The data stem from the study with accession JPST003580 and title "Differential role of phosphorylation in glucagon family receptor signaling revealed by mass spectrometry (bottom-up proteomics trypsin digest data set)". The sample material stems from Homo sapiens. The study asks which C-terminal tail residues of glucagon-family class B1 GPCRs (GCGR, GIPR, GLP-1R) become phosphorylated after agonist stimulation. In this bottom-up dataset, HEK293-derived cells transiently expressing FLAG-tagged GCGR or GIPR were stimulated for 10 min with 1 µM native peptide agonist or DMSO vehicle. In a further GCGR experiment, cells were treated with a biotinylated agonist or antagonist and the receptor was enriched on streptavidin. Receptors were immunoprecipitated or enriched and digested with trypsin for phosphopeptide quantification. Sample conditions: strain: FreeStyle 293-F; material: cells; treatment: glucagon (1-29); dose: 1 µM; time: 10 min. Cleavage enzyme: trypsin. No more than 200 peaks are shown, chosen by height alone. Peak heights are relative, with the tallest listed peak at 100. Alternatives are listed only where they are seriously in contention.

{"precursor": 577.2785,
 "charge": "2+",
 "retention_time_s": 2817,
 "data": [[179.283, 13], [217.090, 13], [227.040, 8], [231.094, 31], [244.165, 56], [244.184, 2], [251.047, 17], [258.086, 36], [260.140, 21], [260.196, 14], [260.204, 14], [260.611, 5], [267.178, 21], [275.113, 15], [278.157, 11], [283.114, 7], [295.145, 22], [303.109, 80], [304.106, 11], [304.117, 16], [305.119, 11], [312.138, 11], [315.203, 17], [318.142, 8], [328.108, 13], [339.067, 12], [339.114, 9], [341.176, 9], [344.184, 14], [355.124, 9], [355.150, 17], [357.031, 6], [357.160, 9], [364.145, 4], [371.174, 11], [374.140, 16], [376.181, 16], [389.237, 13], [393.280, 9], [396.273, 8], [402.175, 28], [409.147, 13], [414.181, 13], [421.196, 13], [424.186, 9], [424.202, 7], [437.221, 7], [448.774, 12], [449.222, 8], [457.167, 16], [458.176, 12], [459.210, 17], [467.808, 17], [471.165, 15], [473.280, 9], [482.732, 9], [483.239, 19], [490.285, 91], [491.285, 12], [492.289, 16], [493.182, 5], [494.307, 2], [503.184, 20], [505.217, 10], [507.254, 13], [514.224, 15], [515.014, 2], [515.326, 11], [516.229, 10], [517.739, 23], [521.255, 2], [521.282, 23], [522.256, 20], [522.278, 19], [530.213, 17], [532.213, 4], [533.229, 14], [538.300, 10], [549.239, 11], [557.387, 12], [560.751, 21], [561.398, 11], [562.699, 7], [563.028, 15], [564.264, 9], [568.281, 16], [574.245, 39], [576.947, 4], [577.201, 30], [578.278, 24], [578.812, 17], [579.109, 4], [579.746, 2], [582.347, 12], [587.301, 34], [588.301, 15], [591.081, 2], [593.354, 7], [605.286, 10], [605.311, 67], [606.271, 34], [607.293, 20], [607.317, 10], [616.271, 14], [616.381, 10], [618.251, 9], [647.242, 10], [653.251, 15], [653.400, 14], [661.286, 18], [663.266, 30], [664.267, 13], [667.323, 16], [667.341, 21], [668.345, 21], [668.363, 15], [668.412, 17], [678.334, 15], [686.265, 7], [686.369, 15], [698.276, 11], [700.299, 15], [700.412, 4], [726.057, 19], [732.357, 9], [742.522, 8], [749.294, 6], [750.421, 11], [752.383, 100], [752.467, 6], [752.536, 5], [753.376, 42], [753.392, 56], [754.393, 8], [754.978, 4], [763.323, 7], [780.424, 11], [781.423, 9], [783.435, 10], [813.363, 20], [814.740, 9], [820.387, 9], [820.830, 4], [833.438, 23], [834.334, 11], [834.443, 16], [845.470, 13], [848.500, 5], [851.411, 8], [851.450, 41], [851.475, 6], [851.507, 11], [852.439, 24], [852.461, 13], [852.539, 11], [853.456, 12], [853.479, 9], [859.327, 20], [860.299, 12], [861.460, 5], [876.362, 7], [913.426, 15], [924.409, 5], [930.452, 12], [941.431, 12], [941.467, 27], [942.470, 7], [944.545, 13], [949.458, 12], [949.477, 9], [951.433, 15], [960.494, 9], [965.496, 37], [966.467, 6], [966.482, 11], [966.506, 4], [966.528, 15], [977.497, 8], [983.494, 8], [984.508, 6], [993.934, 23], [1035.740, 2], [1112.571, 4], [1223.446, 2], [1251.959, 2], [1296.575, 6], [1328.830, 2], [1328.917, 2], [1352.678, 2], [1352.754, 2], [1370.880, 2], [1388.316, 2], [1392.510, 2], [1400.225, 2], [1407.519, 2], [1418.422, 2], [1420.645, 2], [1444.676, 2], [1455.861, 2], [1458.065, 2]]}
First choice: [Carbamidomethyl]-MNVFDTELK
Match probability: 0.90
Lower-ranked matches: nothing close
Modified residues: carbamidomethylation on the N-terminus | Molecular formula: C50H80N12O17S | Monoisotopic mass: 1152.5485 Da | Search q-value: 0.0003 | Organism: Homo sapiens | Measured neutral mass: 1152.542 Da | Order taken from the database: L8-K9
Interpreted peaks: 260.196 = y2 | 275.113 = a2 | 303.109 = b2 | 389.237 = y3 | 402.175 = b3 | 459.210 = internal DTEL | 483.239 = y8^2 | 490.285 = y4 | 491.285 = y4 M+1 | 521.255 = a4 | 532.213 = b4-17 | 549.239 = b4 | 568.281 = precursor-18^2 | 587.301 = y5-18 | 588.301 = y5-18 M+1 | 605.311 = y5 | 647.242 = b5-17 | 752.383 = y6 | 833.438 = y7-18 | 834.443 = y7-18 M+1 | 851.450 = y7 | 876.362 = b7-18 | 965.496 = y8 | 966.506 = y8 M+1